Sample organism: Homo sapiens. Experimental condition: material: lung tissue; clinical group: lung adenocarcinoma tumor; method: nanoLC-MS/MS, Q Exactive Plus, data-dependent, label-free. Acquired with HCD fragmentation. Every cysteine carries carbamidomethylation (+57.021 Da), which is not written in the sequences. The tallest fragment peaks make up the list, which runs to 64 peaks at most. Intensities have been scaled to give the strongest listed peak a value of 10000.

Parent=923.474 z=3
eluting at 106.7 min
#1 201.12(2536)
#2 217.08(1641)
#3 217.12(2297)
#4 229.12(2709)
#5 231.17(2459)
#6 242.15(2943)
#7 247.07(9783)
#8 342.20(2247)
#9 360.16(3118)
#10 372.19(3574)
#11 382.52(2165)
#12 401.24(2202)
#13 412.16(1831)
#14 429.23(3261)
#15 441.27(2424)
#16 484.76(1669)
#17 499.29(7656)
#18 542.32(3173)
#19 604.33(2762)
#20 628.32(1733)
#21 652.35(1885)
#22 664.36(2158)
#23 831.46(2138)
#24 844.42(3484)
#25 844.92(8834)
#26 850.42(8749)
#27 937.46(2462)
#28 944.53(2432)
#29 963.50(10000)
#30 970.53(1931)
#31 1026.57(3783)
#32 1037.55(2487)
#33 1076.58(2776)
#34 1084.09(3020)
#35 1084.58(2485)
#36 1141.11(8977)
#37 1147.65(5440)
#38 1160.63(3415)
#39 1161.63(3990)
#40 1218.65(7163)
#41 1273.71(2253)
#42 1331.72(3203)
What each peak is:
* 664.36 = y6
* 850.42 = y8 +GE
* 963.50 = y9 +L
* 1076.58 = y10 +I
* 1218.65 = y12 +AA
* 1331.72 = y13 +L
* 1026.57 = y20(2+)
* 1084.09 = y21(2+) +D
* 1141.11 = y22(2+) +N
* 247.07 = b2 +MD
* 360.16 = b3 +L
* 201.12 = int(TV)
* 229.12 = int(DL)
* 242.15 = int(LQ)
Hits: {"MDLQNDLGQTALHLAAILGETSTVEK": "very likely, 90%"}
Modified residues: none
Calculated monoisotopic mass: 2767.4062 Da
Bond coverage: 11 of 25
Protein: NF-kappa-B inhibitor beta (NFKBIB, Q15653)
Position in protein: 87-112
Precursor neutral mass: 2767.400 Da